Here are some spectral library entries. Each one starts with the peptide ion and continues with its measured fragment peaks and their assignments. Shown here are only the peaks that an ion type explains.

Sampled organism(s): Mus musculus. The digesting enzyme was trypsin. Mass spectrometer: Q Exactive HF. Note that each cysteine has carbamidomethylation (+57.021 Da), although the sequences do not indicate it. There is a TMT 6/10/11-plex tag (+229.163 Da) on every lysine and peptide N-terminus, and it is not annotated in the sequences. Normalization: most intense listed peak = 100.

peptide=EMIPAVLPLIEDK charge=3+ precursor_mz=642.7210
* 104.0534:7 "imm M"
* 230.1705:48 "tag ion"
* 268.1662:3 "int(PAV)"
* 324.2286:4 "int(LPL)"
* 331.2181:23 "a1"
* 359.2132:26 "b1"
* 376.2762:53 "y1"
* 462.2592:9 "a2"
* 490.2541:65 "b2"
* 491.3038:26 "y2"
* 575.3438:19 "a3"
* 602.3356:8 "y3-H2O"
* 603.3385:100 "b3"
* 620.3464:45 "y3"
* 700.3924:10 "b4"
* 733.4308:32 "y4"
* 743.4349:12 "a5"
* 771.4290:74 "b5"
* 842.5002:11 "a6"
* 846.5145:10 "y5"
* 870.4970:32 "b6"
* 943.5685:19 "y6"
* 983.5829:9 "b7"
Conf.: confident